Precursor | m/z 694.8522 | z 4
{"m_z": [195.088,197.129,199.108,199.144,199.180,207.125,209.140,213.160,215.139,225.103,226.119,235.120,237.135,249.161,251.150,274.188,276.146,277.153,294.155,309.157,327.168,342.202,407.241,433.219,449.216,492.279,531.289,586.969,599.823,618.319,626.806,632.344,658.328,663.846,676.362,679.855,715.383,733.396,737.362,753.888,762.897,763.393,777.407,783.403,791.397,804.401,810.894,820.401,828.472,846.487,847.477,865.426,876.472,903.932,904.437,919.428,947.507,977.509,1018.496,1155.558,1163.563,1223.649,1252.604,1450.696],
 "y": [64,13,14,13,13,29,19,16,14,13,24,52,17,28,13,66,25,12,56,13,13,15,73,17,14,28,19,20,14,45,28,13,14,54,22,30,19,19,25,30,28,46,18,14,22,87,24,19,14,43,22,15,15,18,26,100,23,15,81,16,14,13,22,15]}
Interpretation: HGVLPQTLHVDEPSPHIDWDAGDIK
Posterior probability: 90%
PTMs: none; Elemental formula: C124H186N34O39; Monoisotopic mass: 2775.3616 Da; Matched intensity: 40%; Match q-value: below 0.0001; Source protein: Polyketide synthase (C4TAQ9); Protein's organism: Streptomyces peucetius; Order not fixed by the main ion series: H1-G2, P5-Q6, V10-E12, P13-I17, D20-K25
Identified fragments: 195.088 [b2], 276.146 [b3-H2O], 294.155 [b3], 309.157 [int(PQT-H2O)], 327.168 [int(PQT)], 407.241 [b4], 492.279 [b9(2+)], 618.319 [y6], 632.344 [b6], 658.328 [b18(3+)], 663.846 [b12(2+)], 715.383 [b7-H2O], 733.396 [b7], 804.401 [y7], 828.472 [b8-H2O], 846.487 [b8], 919.428 [y8], 1450.696 [y13]

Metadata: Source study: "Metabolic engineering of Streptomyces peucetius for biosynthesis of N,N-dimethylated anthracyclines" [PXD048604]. Taxon: Streptomyces peucetius subsp. caesius. The peptides come from proteins digested with trypsin. Instrument: Q Exactive HF (fragmentation by HCD).